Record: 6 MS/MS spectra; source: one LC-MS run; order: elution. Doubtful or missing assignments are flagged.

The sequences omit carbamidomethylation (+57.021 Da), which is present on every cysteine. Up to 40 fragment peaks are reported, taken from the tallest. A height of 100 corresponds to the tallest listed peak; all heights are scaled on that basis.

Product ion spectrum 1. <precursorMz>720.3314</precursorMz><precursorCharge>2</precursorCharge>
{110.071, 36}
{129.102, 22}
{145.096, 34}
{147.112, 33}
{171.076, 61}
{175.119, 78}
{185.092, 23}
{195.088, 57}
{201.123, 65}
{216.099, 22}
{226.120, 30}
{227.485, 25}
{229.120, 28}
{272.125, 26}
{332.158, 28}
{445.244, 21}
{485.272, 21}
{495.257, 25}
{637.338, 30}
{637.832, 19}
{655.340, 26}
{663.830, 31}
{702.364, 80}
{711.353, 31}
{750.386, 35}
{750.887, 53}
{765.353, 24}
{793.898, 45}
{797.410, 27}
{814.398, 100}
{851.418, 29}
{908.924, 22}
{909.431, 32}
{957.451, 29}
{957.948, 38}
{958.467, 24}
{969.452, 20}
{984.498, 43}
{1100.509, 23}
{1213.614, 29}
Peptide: NPQMGDPTSLDHK
Assignment confidence: highly likely
Ion assignments: {"H immonium": 110.071, "y1-H2O": 129.102, "y1": 147.112, "y4-NH3": 495.257, "y7": 797.410, "y9": 969.452, "y10": 1100.509}

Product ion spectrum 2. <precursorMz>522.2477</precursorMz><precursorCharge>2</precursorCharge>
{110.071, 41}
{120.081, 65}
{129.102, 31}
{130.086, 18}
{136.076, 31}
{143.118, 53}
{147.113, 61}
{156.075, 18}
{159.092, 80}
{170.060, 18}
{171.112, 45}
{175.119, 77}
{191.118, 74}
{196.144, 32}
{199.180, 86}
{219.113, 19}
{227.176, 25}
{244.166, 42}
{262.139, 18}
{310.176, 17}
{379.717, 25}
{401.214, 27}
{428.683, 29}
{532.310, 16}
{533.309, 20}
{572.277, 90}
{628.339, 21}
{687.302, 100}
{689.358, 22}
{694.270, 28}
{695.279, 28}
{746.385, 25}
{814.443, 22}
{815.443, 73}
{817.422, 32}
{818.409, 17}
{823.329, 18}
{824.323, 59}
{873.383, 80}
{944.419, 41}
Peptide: VAWDGNPER
Assignment confidence: almost certain
Ion assignments: {"a2": 143.118, "W immonium": 159.092, "b2": 171.112, "y1": 175.119, "y3": 401.214, "y7-NH3^2": 428.683, "y5": 572.277, "y6": 687.302, "y7": 873.383, "y8": 944.419}

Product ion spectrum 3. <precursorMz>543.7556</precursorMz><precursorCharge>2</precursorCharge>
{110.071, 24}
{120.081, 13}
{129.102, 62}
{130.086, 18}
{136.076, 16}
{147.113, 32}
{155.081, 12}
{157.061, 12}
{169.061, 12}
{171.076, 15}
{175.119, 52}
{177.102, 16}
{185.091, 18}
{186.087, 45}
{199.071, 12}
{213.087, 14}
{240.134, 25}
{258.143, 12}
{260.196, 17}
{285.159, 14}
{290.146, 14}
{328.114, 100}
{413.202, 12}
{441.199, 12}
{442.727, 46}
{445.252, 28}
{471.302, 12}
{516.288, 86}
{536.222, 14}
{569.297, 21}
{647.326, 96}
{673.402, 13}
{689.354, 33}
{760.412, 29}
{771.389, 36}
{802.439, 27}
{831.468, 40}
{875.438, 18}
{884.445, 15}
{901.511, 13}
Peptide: EWAMHVGEK
Assignment confidence: highly likely
Ion assignments: {"H immonium": 110.071, "y1-H2O": 129.102, "y1-NH3": 130.086, "y1": 147.113, "y2-H2O": 258.143, "y5^2": 285.159, "y5": 569.297, "y7": 771.389}

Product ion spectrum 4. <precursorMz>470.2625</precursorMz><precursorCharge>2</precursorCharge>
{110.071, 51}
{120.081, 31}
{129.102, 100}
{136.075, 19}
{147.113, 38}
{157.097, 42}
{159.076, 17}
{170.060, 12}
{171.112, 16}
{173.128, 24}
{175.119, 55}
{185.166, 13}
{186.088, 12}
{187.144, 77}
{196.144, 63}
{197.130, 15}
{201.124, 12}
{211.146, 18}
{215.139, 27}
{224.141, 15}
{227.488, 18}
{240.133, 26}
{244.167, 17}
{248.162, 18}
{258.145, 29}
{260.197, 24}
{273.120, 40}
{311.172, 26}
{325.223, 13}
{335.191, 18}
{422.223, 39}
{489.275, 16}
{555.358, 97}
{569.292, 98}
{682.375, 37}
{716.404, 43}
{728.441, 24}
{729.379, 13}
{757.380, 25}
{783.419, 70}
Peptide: GVTLFSSTK
Assignment confidence: almost certain
Ion assignments: {"F immonium": 120.081, "a2": 129.102, "y1": 147.113, "b2": 157.097, "int(VT-CO)": 173.128, "int(TL-CO)": 187.144, "int(TL-H2O)": 197.130, "int(VT)": 201.124, "int(TL)": 215.139, "b3-H2O": 240.133, "y2": 248.162, "b3": 258.145, "y3": 335.191, "y4": 422.223, "y5": 569.292, "y6": 682.375, "y7": 783.419}

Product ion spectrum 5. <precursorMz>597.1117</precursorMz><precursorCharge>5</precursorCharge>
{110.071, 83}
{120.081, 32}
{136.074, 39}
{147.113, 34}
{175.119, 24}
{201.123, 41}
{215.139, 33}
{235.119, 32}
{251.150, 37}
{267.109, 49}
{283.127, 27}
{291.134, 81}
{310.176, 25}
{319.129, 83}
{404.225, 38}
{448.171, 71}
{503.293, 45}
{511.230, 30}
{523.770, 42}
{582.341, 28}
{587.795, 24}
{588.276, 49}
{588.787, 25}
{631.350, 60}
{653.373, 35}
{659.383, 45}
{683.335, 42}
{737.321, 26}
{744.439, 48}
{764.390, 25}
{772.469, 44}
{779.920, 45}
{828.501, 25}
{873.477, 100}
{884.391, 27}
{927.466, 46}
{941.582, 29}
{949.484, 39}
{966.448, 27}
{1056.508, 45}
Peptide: LRPQSAQSSFPHSPGPSPDVHLATLAQR
Assignment confidence: about even
Ion assignments: {"H immonium": 110.071, "F immonium": 120.081, "y1": 175.119, "b5": 582.341, "b6": 653.373, "y6": 659.383, "y7": 772.469, "y15^2": 779.920}
Apparently also in the isolation window: HEMLPEFYK (2+, m/z 597.29): y1 147.113, b2 267.109, y2 310.176, b4 511.230, y5 683.335, b7 884.391, y7 927.466, y8 1056.508

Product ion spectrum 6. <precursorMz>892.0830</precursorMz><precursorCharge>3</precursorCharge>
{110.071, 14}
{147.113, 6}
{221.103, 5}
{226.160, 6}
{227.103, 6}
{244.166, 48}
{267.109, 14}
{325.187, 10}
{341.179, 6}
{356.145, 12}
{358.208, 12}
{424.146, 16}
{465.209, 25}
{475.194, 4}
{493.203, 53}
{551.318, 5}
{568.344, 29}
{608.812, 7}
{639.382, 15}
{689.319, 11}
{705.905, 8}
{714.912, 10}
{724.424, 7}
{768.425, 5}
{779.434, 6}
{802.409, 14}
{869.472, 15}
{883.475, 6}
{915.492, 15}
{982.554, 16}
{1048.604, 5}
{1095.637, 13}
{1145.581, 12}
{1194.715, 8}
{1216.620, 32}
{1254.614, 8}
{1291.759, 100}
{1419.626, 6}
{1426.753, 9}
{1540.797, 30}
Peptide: VPLHAFQANNYPHDFVDCSTVDK
Assignment confidence: about even
Ion assignments: {"H immonium": 110.071, "y1": 147.113, "y12": 1419.626}

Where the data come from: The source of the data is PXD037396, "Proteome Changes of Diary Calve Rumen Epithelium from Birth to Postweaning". The sample was sourced from Bos taurus. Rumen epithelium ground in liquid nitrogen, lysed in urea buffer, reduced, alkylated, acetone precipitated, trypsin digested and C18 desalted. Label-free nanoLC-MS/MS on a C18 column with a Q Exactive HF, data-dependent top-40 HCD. Conditions of this sample: strain: Holstein; material: rumen epithelium. Proteins were digested with trypsin. Fragmentation: HCD; instrument: Q Exactive HF.